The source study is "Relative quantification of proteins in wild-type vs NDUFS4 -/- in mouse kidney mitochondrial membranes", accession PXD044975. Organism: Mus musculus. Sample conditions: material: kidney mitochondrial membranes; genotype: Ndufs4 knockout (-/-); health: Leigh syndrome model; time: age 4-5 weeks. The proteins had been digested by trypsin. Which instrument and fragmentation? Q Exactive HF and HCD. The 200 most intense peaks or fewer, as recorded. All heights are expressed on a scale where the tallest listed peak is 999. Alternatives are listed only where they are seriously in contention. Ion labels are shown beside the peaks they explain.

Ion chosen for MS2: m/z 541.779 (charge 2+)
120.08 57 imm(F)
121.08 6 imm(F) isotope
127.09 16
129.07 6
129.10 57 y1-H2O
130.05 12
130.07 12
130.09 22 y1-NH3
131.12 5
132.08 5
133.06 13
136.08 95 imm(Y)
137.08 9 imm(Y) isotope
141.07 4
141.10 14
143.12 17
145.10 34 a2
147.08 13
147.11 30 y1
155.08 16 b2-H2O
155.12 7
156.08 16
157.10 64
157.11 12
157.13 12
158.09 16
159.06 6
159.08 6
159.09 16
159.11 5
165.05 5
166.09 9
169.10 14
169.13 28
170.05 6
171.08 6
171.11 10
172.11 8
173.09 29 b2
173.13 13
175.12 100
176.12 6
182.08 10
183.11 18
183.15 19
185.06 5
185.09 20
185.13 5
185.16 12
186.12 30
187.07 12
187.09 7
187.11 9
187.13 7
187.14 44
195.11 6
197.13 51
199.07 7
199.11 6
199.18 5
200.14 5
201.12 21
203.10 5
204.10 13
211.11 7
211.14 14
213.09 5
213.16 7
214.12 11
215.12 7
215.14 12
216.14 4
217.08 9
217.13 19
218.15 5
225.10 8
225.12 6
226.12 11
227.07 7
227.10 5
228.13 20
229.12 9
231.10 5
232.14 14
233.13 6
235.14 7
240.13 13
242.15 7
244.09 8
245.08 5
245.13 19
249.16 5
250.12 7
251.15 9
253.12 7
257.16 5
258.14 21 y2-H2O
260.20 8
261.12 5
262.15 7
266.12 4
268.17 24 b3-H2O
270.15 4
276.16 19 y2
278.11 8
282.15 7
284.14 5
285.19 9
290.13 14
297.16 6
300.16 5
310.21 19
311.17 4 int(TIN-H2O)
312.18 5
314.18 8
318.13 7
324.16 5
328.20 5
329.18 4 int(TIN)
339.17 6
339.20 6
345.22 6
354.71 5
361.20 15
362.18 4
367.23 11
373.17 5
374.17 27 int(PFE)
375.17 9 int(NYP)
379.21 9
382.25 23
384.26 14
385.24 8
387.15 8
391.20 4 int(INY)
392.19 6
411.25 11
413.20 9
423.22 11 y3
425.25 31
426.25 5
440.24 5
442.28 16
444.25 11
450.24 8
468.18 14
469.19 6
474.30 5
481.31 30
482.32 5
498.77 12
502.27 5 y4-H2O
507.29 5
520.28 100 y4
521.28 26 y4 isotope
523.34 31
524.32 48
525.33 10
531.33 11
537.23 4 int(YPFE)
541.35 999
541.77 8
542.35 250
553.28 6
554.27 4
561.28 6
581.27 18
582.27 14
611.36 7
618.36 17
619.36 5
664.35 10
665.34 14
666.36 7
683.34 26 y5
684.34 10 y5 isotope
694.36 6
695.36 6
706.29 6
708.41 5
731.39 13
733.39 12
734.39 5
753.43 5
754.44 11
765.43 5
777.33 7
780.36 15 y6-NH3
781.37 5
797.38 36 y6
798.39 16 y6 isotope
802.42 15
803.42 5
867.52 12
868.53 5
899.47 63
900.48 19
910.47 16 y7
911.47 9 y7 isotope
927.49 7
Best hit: ATINYPFEK
Posterior probability: 0.99
Lower-ranked matches: none close
Modified residues: none | Intensity explained: 19% | Protein: NADH dehydrogenase [ubiquinone] iron-sulfur protein 8, mitochondrial (Ndufs8, Q8K3J1) | Position in protein: 82-90 | Species: Mus musculus | Observed mass: 1081.543 Da | Termini: one end was not made by the enzyme | Residues whose order the peaks leave open: A1-T2